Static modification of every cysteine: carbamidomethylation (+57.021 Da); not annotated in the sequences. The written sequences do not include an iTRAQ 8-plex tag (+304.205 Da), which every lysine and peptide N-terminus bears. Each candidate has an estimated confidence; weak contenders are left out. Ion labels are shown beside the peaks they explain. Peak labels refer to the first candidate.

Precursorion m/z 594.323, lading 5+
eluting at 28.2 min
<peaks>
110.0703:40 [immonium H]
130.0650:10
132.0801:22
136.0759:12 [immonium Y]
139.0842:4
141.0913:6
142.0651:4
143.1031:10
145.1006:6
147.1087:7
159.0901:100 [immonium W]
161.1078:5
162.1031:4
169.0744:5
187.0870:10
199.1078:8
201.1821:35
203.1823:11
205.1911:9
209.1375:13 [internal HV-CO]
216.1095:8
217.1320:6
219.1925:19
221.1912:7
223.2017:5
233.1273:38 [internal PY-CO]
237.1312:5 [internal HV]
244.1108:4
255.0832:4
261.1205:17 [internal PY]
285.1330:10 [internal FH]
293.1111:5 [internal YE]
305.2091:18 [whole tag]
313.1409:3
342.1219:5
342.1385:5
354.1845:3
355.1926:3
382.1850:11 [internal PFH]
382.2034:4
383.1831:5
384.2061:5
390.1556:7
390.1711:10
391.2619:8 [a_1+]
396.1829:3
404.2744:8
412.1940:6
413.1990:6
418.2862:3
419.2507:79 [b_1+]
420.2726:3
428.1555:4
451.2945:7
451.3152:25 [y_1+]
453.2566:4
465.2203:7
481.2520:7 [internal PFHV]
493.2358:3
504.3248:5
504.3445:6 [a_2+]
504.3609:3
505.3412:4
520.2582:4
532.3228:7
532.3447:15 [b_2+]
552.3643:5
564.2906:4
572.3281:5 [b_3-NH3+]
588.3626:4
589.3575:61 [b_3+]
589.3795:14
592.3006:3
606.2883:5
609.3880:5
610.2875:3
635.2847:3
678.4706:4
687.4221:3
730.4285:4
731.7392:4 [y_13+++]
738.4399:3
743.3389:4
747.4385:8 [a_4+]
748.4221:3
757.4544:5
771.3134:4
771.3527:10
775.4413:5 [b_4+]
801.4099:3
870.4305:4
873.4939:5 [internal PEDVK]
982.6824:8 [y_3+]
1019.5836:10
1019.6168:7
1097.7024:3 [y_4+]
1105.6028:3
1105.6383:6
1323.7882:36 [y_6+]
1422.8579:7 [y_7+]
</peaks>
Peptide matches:
#1 NLGWPYEPFHVPEDVKK (prob. 0.99)
Formula: C119[13C]21H211N32[15N]3O35; Calculated mass: 2966.6422 Da; Explained intensity: 55%; Backbone bonds with an ion: 9 of 16; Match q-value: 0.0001; Observed mass: 2966.579 Da

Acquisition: Organism(s): Arachis hypogaea. Sample details: run type: fraction series; material: shell; extract: high-pH reversed-phase peptide fraction; itraq channels: mixed treatment conditions. The proteins were cleaved with trypsin. The instrument used was TripleTOF 5600.